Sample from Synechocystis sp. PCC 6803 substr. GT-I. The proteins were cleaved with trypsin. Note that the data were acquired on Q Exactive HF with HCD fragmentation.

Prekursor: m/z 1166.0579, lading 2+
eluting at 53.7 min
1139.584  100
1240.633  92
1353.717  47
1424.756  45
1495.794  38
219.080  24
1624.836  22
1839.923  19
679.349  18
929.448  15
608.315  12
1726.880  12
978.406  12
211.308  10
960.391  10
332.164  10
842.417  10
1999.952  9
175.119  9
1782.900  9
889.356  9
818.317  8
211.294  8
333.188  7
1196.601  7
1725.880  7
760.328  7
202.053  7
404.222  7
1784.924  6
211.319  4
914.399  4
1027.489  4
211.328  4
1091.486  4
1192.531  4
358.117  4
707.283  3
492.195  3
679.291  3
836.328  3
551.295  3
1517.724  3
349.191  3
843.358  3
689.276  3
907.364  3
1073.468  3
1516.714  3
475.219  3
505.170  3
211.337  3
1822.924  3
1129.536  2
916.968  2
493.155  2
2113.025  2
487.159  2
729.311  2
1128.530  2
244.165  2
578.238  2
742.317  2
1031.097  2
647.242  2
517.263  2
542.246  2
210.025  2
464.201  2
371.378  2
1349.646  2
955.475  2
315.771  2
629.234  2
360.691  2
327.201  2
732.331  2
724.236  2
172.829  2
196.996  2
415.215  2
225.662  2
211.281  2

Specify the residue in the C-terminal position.
Arginine, written R.

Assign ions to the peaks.
y1+ at 175.119, y3+ at 333.188, y4+ at 404.222, y5+ at 551.295, y6+ at 608.315, y7+ at 679.349, y8+ at 842.417, y9+ at 929.448, y11+ at 1139.584, y12+ at 1240.633, y13+ at 1353.717, y14+ at 1424.756, y15+ at 1495.794, y16+ at 1624.836, y17+ at 1725.880, y18+ at 1782.900, y19+ at 1839.923, y20+ at 1999.952, y21+ at 2113.025, b2+ at 219.080, b3+ at 332.164, b4+ at 492.195, b7+ at 707.283, b8+ at 836.328, b9+ at 907.364, b10+ at 978.406, b11+ at 1091.486, b12+ at 1192.531, b7-H2O+ at 689.276, b8-H2O+ at 818.317, b9-H2O+ at 889.356, b10-CH4SO+ at 914.399, b10-H2O+ at 960.391, b11-CH4SO+ at 1027.489, b11-H2O+ at 1073.468, b12-CH4SO+ at 1128.530, a4+ at 464.201, a7+ at 679.291, b12-CH4SO+ 13C at 1129.536, y17+ 13C at 1726.880

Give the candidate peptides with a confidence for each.
AM[+15.9949]IC[+57.0215]GGTEAAITPLSYAGFASAR [99%]

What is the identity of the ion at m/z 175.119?
The peak at m/z 175.119 comes from y1+, that is, the last residue (R), charge 1+.

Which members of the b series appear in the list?
b2, b3, b4, b7, b8, b9, b10, b11 and b12.